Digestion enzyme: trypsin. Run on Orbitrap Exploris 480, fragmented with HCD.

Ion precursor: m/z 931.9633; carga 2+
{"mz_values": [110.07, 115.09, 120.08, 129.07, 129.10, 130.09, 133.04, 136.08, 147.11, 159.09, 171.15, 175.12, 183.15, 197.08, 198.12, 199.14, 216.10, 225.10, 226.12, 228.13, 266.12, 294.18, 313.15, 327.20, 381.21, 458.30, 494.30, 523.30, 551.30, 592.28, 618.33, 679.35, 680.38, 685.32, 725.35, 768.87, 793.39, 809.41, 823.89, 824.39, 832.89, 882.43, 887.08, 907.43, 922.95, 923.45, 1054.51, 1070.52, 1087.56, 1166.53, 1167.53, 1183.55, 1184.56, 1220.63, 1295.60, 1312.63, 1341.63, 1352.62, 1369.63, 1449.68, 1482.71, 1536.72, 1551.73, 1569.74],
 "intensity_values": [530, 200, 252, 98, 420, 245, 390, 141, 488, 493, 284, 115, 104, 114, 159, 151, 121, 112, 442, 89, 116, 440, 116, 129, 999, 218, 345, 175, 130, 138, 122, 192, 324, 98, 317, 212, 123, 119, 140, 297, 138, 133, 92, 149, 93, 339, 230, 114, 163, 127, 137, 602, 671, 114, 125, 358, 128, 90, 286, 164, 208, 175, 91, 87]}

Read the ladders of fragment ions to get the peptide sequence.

Precursor: m/z 931.9633; charge: 2+; neutral mass: 1861.912 Da.

y-ion ladder, read starting at the C-terminus, from H2O plus a proton (19.018):
y1 147.11: +128.09 = K
y2 294.18: +147.07 = F
y3 381.21: +87.03 = S
y4 494.30: +113.09 = L/I
y5 680.38: +186.08 = W
y6 809.41: +129.03 = E
y(n) 1184.56: +375.15 = a stretch that the mass alone does not identify
y(n) 1312.63: +128.07 = Q
y(n) 1449.68: +137.05 = H
y(n) 1536.72: +87.04 = S
Interval from the last y ion to the full peptide (MH+): 326.20 = a stretch that the mass alone does not identify

b ladder, read from the N-terminal end, beginning with a proton (1.007):
b2 199.14: +198.13 = perhaps V + V
b3 327.20: +128.06 = Q
b5 551.30: +224.10 = a mass that would fit H + S
b6 679.35: +128.05 = Q
b7 793.39: +114.04 = N
b8 907.43: +114.04 = N
b9 1054.51: +147.08 = F
b10 1183.55: +129.04 = E
b11 1369.63: +186.08 = W
b12 1482.71: +113.08 = L/I
b13 1569.74: +87.03 = S
MH+ - H2O - last b ion: 275.17 = a mass that would fit F + K

What the steps support is [198.13]QSHQNNFEWLSFK; they leave the rest open. Leu and Ile weigh the same, so both are written L.

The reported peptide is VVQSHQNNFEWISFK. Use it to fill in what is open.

198.13 = VV (calculated 198.137)
Total: 1861.911 Da calculated, 1861.912 Da from the precursor.

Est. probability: 99%
Fragment annotation:
| m/z | ion |
|---|---|
| 110.07 | immonium H |
| 120.08 | immonium F |
| 129.10 | y1-H2O |
| 130.09 | y1-NH3 |
| 147.11 | y1 |
| 159.09 | immonium W |
| 171.15 | a2 |
| 199.14 | b2 |
| 216.10 | int. QS |
| 225.10 | int. SH |
| 228.13 | int. VQ |
| 266.12 | int. HQ |
| 294.18 | y2 |
| 327.20 | b3 |
| 381.21 | y3 |
| 494.30 | y4 |
| 523.30 | a5 |
| 551.30 | b5 |
| 592.28 | b10++ |
| 679.35 | b6 |
| 680.38 | y5 |
| 685.32 | b11++ |
| 725.35 | y11++ |
| 768.87 | y12++ |
| 793.39 | b7 |
| 809.41 | y6 |
| 823.89 | y13-H2O++ |
| 824.39 | y13-NH3++ |
| 832.89 | y13++ |
| 882.43 | y14++ |
| 907.43 | b8 |
| 922.95 | parent-H2O++ |
| 923.45 | parent-NH3++ |
| 1054.51 | b9 |
| 1166.53 | b10-NH3 |
| 1167.53 | y9-NH3 |
| 1183.55 | b10 |
| 1184.56 | y9 |
| 1295.60 | y10-NH3 |
| 1312.63 | y10 |
| 1341.63 | a11 |
| 1369.63 | b11 |
| 1449.68 | y11 |
| 1482.71 | b12 |
| 1536.72 | y12 |
| 1551.73 | b13-H2O |
| 1569.74 | b13 |